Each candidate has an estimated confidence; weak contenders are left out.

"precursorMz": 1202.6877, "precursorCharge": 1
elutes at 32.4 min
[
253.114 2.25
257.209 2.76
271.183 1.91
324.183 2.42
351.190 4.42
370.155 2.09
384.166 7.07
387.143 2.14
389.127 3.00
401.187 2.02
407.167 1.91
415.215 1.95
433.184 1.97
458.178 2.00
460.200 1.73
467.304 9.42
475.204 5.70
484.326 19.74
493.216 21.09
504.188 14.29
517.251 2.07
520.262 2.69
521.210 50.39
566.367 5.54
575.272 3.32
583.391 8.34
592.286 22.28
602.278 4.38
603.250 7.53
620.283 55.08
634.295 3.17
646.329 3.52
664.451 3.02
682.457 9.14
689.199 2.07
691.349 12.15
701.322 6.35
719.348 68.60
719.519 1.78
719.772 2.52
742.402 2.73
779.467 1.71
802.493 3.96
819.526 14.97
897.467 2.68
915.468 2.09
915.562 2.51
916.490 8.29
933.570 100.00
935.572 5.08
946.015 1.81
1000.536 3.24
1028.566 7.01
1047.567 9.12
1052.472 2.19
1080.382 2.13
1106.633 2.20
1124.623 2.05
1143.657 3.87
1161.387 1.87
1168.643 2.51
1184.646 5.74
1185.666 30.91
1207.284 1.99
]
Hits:
* PGDNHVVPVLR - very strong, 99%
Modified residues: none
Molecular formula: C53H87N17O15
Precursor error: +19.7 ppm
Share of listed intensity explained: 78%
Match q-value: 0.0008
Taxon: Homo sapiens
Precursor neutral mass: 1201.680 Da
Explained peaks:
484.326: y4
583.391: y5
682.457: y6
819.526: y7
933.570: y8
521.210: b5
620.283: b6
719.348: b7
915.468: b9
1028.566: b10
566.367: y5-NH3
802.493: y7-NH3
504.188: b5-NH3
602.278: b6-H2O
603.250: b6-NH3
701.322: b7-H2O
897.467: b9-H2O
493.216: a5
592.286: a6
691.349: a7
1184.646: precursor-H2O
1185.666: precursor-NH3

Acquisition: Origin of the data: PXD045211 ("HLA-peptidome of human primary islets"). The sample was taken from Homo sapiens. Conditions of this sample: material: pancreatic islets; clinical group: non-diabetic donor; treatment: none (untreated); extract: HLA class I-bound peptides (W6/32 immunoprecipitation). Proteolytic digestion was not part of the sample preparation. The mass spectrometer was timsTOF SCP.